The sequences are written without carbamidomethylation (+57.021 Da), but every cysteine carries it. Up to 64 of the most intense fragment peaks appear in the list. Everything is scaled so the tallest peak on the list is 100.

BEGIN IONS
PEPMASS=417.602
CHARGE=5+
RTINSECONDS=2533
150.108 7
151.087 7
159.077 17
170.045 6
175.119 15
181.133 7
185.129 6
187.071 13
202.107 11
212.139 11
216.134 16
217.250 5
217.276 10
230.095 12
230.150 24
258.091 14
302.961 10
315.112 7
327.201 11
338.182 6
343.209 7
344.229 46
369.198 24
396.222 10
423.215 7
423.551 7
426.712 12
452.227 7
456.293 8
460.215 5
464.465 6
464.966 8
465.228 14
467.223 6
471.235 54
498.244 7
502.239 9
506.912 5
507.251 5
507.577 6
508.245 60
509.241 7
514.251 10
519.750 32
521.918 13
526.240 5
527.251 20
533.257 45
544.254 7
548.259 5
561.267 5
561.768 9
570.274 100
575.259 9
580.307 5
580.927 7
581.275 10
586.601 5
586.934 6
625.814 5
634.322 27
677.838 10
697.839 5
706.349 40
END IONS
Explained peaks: 175.119 [y1], 369.198 [y5++], 426.712 [y6++], 519.750 [y7++], 570.274 [y8++], 634.322 [y9++], 423.215 [y9+++], 677.838 [y10++], 452.227 [y10+++], 706.349 [y11++], 471.235 [y11+++], 514.251 [y12+++], 533.257 [y13+++], 586.601 [y14+++], 230.150 [b2], 327.201 [b3], 544.254 [b5], 561.267 [y8-H2O++], 561.768 [y8-NH3++], 625.814 [y9-NH3++], 697.839 [y11-NH3++], 212.139 [b2-H2O], 526.240 [b5-H2O], 159.077 [int GE-CO], 187.071 [int GE], 216.134 [int SK], 230.095 [int PC-CO], 258.091 [int PC], 315.112 [int PCG], 423.551 [y9+++ 13C], 586.934 [y14+++ 13C]
What it could be: {"KTPCGEGSKTWDRFQMR": 0.99}
Calculated monoisotopic mass: 2082.9728 Da
Matched intensity: 62%
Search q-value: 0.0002
Protein match: Small ribosomal subunit protein uS10 (RPS20, P60866)
Protein positions: 67-83
Order taken from the database: K1-T2, R13-M16

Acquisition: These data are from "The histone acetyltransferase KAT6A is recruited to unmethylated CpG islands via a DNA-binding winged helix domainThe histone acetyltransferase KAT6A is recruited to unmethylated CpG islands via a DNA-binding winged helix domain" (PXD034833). Taxon: Homo sapiens. Sample conditions: strain: HEK293; material: cells; extract: FLAG immunoprecipitation. Digestion of the proteins employed trypsin. Fragment spectra were generated by HCD and measured on Q Exactive HF.